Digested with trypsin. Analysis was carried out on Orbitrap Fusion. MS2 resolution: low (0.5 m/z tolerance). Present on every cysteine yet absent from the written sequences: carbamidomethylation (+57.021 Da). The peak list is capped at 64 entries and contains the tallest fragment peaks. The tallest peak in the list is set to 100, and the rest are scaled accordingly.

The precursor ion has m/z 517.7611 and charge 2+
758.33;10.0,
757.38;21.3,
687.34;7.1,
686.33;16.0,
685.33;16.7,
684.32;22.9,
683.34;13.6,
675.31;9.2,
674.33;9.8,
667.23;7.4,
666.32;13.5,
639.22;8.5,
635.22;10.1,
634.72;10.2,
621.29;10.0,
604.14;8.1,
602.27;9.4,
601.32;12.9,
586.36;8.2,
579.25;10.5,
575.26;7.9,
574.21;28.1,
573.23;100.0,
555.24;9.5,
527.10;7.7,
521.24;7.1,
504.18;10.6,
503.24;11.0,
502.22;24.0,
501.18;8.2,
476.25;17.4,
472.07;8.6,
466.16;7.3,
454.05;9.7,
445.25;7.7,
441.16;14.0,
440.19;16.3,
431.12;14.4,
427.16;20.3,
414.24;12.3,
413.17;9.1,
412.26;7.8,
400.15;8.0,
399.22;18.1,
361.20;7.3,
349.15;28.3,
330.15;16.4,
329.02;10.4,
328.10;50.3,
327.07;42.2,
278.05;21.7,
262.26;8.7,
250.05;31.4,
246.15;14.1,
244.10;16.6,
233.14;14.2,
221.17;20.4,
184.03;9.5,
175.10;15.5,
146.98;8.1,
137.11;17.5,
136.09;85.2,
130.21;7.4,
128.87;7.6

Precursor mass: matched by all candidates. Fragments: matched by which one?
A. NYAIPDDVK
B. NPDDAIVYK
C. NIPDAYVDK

Answer: A, NYAIPDDVK.

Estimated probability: 0.99
What each peak is:
| m/z | ion |
|---|---|
| 136.09 | immonium Y |
| 146.98 | y1 |
| 246.15 | y2 |
| 250.05 | a2 |
| 278.05 | b2 |
| 349.15 | b3 |
| 361.20 | y3 |
| 445.25 | b4-NH3 |
| 476.25 | y4 |
| 555.24 | y5-H2O |
| 573.23 | y5 |
| 574.21 | y5 isotope |
| 674.33 | b6 |
| 686.33 | y6 |
| 687.34 | y6 isotope |
| 757.38 | y7 |
| 758.33 | y7 isotope |